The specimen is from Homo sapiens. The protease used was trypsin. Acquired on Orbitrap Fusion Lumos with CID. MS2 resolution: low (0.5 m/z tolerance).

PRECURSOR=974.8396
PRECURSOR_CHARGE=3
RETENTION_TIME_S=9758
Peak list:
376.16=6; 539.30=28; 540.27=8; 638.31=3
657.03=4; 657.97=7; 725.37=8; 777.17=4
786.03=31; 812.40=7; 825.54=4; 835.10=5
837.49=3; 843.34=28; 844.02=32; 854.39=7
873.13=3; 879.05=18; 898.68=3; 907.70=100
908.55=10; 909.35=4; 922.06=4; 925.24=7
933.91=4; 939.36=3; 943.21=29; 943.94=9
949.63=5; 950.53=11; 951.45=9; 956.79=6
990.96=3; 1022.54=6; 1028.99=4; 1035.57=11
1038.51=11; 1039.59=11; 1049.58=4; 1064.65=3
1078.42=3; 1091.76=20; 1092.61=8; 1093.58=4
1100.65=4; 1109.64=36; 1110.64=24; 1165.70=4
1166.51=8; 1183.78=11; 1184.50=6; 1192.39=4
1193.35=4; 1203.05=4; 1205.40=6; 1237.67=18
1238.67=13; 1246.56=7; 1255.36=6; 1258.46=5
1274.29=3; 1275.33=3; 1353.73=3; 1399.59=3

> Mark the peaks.
y1 376.16; y2 539.30; y2 isotope 540.27; y3 638.31; y12++ 786.03; y5 812.40; b8-NH3 837.49; y13++ 843.34; b8 854.39; y14++ 879.05; y15++ 907.70; y16++ 943.21; b9-NH3 950.53; b9-NH3 isotope 951.45; b10 1038.51; y19++ 1091.76; b11 1109.64; b11 isotope 1110.64; b12 1166.51; b24-H2O++ 1183.78; b13 1237.67; b13 isotope 1238.67; y9 1246.56

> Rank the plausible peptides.
* NNSVVQVLLAAGADPNLGDDFSSVYK(tmt): 99%

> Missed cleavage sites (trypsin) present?
The peptide contains none.

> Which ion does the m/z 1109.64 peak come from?
It is b11 at m/z 1109.64: the first 11 residues (NNSVVQVLLAA), charge 1+.

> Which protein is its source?
Mitochondrial disaggregase (CLPB, Q9H078), residues 179 to 204.